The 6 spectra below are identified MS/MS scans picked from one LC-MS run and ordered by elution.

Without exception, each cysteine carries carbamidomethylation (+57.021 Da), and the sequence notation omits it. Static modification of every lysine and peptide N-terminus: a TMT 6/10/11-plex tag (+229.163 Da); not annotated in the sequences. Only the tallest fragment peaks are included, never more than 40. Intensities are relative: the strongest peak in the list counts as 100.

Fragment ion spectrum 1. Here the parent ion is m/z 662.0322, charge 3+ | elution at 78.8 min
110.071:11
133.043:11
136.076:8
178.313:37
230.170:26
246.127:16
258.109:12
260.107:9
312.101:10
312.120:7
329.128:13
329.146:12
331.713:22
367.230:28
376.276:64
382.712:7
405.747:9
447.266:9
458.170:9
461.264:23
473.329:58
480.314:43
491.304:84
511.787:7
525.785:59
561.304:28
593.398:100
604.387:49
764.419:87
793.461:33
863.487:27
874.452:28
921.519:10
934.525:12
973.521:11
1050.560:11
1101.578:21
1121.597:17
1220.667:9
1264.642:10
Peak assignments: 376.276 -> y(1), 491.304 -> y(2), 604.387 -> y(3), 764.419 -> y(4), 382.712 -> y(4)^2, 863.487 -> y(5), 934.525 -> y(6), 367.230 -> b(1), 480.314 -> b(2), 593.398 -> b(3), 331.713 -> b(4)^2, 793.461 -> b(5), 921.519 -> b(6), 461.264 -> b(6)^2, 1050.560 -> b(7), 525.785 -> b(7)^2, 1121.597 -> b(8), 561.304 -> b(8)^2, 1220.667 -> b(9), 258.109 -> internal QE, 260.107 -> internal MQ, 329.128 -> internal S[-18.0106]MQ, 329.146 -> internal QEA, 458.170 -> internal S[-18.0106]MQE, 110.071 -> imm(H), 133.043 -> imm(C(cam)), 230.170 -> intact tag
Best candidate: HLLS[-18.0106]MQEAVCIDK
Probability: 0.90
Mass error: +3.0 ppm | Bond coverage: 12 of 12 | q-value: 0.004

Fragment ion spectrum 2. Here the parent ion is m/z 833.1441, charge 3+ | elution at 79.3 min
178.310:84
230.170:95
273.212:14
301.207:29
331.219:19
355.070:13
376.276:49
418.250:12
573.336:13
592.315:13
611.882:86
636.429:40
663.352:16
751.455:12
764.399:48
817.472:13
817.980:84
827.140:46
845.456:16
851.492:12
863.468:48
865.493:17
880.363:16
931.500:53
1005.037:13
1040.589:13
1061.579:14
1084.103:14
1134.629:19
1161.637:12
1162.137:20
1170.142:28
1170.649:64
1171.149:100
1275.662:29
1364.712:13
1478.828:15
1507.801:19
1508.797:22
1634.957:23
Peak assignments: 376.276 -> y(1), 636.429 -> y(3), 751.455 -> y(4), 865.493 -> y(5), 611.882 -> y(6)^2, 1634.957 -> y(10), 817.980 -> y(10)^2, 1040.589 -> y(15)^2, 1084.103 -> y(16)^2, 331.219 -> b(1), 418.250 -> b(2), 592.315 -> b(4), 663.352 -> b(5), 764.399 -> b(6), 863.468 -> b(7), 1275.662 -> b(11), 931.500 -> b(14)^2, 1005.037 -> b(15)^2, 1061.579 -> b(16)^2, 845.456 -> b(7)-H2O, 827.140 -> precursor-H2O^3, 230.170 -> intact tag
Best candidate: TSSSATVPSLDKNDFLK
Probability: 0.99
Mass error: +2.4 ppm | Bond coverage: 12 of 16 | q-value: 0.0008 | Specificity: one end was not made by the enzyme

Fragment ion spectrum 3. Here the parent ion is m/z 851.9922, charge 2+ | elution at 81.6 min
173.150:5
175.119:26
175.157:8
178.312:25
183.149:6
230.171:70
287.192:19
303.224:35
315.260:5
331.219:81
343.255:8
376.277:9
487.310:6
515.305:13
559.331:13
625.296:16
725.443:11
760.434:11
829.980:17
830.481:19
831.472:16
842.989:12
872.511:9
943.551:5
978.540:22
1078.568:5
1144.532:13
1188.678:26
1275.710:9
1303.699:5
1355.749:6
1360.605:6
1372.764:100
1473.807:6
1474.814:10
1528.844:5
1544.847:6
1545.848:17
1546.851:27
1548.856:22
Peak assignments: 175.119 -> y(1), 760.434 -> y(8), 831.472 -> y(9), 978.540 -> y(10), 1188.678 -> y(12), 1275.710 -> y(13), 1372.764 -> y(14), 331.219 -> b(1), 515.305 -> b(3), 725.443 -> b(5), 872.511 -> b(6), 943.551 -> b(7), 1355.749 -> y(14)-NH3, 303.224 -> a(1), 487.310 -> a(3), 842.989 -> precursor-H2O^2, 230.171 -> intact tag
Best candidate: TPSPIFAGSTGGLLR
Probability: 0.99
Mass error: +4.8 ppm | Bond coverage: 7 of 14 | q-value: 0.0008 | Specificity: one end was not made by the enzyme

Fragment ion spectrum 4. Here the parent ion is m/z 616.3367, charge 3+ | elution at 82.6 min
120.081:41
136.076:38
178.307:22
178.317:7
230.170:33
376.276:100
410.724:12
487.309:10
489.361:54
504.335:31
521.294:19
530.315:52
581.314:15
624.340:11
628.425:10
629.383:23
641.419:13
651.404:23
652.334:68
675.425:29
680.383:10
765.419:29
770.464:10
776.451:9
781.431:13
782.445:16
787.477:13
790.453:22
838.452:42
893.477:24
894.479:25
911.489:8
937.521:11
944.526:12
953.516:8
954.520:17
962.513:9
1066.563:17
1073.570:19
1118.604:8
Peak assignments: 376.276 -> y(1), 489.361 -> y(2), 675.425 -> y(4), 790.453 -> y(5), 953.516 -> y(6), 521.294 -> b(3), 652.334 -> b(4), 765.419 -> b(5), 893.477 -> b(6), 624.340 -> a(4), 136.076 -> imm(Y), 230.170 -> intact tag, 894.479 -> b(6)+i, 954.520 -> y(6)+i
Best candidate: YAGMLQYDGELK as its M+1 isotope
Probability: 0.99
Bond coverage: 8 of 11 | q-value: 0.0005

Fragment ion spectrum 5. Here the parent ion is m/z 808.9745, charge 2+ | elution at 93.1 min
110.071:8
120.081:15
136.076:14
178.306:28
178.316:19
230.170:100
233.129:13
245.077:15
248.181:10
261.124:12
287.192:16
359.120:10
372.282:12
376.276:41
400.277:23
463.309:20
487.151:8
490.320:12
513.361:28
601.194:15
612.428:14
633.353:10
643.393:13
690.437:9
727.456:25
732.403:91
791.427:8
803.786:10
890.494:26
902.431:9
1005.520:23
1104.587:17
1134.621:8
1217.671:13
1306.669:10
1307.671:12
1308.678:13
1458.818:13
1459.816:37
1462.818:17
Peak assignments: 376.276 -> y(1), 490.320 -> y(2), 791.427 -> y(5), 890.494 -> y(6), 1005.520 -> y(7), 1104.587 -> y(8), 1217.671 -> y(9), 287.192 -> b(1), 400.277 -> b(2), 513.361 -> b(3), 612.428 -> b(4), 727.456 -> b(5), 372.282 -> a(2), 120.081 -> imm(F), 230.170 -> intact tag
Best candidate: GLLVDVD[-18.0106]GFNK
Probability: 0.85
Mass error: +0.3 ppm | Bond coverage: 8 of 10 | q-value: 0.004

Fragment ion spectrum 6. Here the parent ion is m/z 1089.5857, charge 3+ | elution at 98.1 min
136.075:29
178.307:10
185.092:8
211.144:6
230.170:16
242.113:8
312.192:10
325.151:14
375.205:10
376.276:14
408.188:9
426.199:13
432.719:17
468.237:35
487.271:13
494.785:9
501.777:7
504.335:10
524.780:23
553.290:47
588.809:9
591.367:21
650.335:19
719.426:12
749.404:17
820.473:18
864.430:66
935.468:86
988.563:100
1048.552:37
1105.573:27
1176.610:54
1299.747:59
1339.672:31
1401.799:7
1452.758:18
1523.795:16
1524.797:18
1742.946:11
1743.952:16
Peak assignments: 376.276 -> y(1), 504.335 -> y(2), 591.367 -> y(3), 719.426 -> y(4), 820.473 -> y(5), 988.563 -> y(7), 494.785 -> y(7)^2, 1299.747 -> y(10), 1742.946 -> y(15), 487.271 -> b(3), 650.335 -> b(4), 749.404 -> b(5), 864.430 -> b(6), 935.468 -> b(7), 1048.552 -> b(8), 1105.573 -> b(9), 1176.610 -> b(10), 1339.672 -> b(11), 1452.758 -> b(12), 1523.795 -> b(13), 185.092 -> internal PS, 211.144 -> internal PL, 242.113 -> internal PSG, 312.192 -> internal TPL, 136.075 -> imm(Y), 230.170 -> intact tag, 1524.797 -> b(13)+i, 1743.952 -> y(15)+i
Best candidate: AGEYVN[+0.9840]AIGAYLAPSGTTPLTPATQSQK as its M+1 isotope
Probability: 0.90
Bond coverage: 18 of 27

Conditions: This sample is of Arabidopsis thaliana origin. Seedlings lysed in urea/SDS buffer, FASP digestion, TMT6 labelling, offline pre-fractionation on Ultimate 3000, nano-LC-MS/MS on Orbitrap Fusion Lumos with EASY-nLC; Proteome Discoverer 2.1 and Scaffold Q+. Conditions of this sample: strain: Col-4; material: seedlings; genotype: wild type; medium: half-strength Murashige and Skoog, 1% sucrose, agar; fraction: 5. Enzymatic digestion was performed using trypsin. Acquisition details: instrument Orbitrap Fusion Lumos, fragmentation HCD.